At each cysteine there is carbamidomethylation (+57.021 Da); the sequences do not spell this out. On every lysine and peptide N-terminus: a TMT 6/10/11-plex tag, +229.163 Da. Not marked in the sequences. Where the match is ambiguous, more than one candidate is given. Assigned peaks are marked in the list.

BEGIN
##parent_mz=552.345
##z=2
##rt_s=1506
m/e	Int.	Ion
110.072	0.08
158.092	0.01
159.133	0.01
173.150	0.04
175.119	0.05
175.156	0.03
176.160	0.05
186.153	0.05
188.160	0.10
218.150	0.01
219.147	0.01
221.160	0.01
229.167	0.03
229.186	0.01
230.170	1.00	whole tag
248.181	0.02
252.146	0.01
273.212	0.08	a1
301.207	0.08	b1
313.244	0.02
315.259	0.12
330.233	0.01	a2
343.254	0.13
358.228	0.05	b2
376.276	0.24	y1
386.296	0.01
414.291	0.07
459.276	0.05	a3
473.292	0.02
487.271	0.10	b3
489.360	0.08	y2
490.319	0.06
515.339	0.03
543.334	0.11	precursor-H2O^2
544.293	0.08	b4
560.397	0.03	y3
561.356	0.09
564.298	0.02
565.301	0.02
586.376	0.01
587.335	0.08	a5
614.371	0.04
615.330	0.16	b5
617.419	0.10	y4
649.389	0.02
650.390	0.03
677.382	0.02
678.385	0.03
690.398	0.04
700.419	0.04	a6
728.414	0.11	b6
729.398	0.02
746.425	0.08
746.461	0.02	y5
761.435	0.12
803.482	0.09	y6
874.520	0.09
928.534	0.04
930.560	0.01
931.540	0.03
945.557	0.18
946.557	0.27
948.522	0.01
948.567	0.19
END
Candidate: AGEGALK
Estimated probability: 99%
Alternatives: none in contention
Modified residues: only the fixed ones | Matched intensity: 51% | Measured neutral mass: 1102.675 Da

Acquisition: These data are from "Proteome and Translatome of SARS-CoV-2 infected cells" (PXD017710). The sample under study is from Homo sapiens. Sample details: run type: fraction series; material: cells; fraction: 4. The proteins had been digested by trypsin. These are HCD spectra acquired on Q Exactive HF.